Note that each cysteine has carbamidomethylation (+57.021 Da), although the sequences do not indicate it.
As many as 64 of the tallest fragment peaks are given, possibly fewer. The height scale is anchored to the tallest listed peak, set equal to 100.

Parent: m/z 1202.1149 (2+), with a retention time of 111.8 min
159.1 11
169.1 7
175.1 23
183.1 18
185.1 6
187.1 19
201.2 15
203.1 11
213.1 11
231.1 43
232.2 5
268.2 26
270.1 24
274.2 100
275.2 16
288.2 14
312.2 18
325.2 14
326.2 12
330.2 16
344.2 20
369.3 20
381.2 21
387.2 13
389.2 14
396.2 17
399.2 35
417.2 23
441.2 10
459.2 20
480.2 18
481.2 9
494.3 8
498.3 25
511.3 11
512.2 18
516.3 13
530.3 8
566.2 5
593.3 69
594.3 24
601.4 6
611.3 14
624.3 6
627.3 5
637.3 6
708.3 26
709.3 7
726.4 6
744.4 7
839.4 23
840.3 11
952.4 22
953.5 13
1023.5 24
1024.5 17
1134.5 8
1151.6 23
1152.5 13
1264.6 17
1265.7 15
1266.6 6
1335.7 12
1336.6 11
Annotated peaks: y1 +R = 175.1; y2 +V = 274.2; y3 +D = 389.2; y5 +GF = 593.3; y6 +D = 708.3; y7 +M = 839.4; y8 +L = 952.4; y9 +A = 1023.5; y10 +Q = 1151.6; y11 +L = 1264.6; y12 +A = 1335.7; b2 +VS = 187.1; b4 +VT = 387.2; b5 +E = 516.3; b7 +ID = 744.4; y10-NH3 = 1134.5; b2-H2O = 169.1; b3-H2O = 268.2; b4-H2O = 369.3; b5-H2O = 498.3; b6-H2O = 611.3; b7-H2O = 726.4; a2 = 159.1; a6 = 601.4; y5 M+1 = 594.3; y6 M+1 = 709.3; y7 M+1 = 840.3; y8 M+1 = 953.5; y9 M+1 = 1024.5; y10 M+1 = 1152.5; y11 M+1 = 1265.7; y12 M+1 = 1336.6
Best match: VSVTEIDPINALQALMDGFDVR, probability 0.98
Modifications: none | Elemental formula: C105H171N27O35S | Precursor error: +0.0 ppm | Share of listed intensity explained: 58% | Protein match: Adenosylhomocysteinase (ahcY, A4ZHR8) | Location: 292-313 | Taxon: Mycolicibacterium smegmatis | Measured neutral mass: 2402.215 Da

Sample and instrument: The specimen is from Mycolicibacterium smegmatis. Conditions of this sample: material: whole cells; medium: Middlebrook 7H9; time: mid-exponential phase (OD600 0.8); genotype: wild type. Cleavage enzyme: trypsin. The mass spectrometer used for acquisition was Orbitrap Fusion. Fragment tolerance: 0.5 m/z.